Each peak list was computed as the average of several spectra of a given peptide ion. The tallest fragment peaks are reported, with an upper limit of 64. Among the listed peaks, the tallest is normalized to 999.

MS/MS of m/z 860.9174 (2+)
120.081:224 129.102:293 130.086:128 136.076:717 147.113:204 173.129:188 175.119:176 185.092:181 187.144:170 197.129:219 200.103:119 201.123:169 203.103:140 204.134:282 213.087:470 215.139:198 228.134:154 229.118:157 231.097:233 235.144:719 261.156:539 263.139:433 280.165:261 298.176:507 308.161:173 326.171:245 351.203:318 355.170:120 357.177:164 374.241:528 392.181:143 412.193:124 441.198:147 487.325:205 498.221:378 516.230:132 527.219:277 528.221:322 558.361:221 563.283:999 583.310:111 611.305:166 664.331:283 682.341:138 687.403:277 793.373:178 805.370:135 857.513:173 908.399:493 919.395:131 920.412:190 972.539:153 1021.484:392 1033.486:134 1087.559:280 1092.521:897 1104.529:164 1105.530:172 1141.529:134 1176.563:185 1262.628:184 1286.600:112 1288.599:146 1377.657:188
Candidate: ETIDGIAIDETPDFGK
Est. probability: 0.99
PTMs: none; Chemical formula: C75H117N17O29; Stretches of unproven order: E1-T2, P12-D13
Peak annotations:
y1	147.11
y2	204.13
y3	351.20
y5	563.28
y6	664.33
y7	793.37
y8	908.40
y9	1021.48
y10	1092.52
y12	1262.63
y13	1377.66
b2	231.10
b5	516.23
y1-H2O	129.10
y1-NH3	130.09
b2-H2O	213.09
b3-H2O	326.17
b4-H2O	441.20
b5-H2O	498.22
b6-H2O	611.31
b7-H2O	682.34
a2	203.10
int TI-CO	187.14
int TI-H2O	197.13
int ID-CO	201.12
int TI	215.14
int ID	229.12
int DGIA	357.18
immonium F	120.08

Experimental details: organism=Escherichia coli. Fragmentation mode: HCD.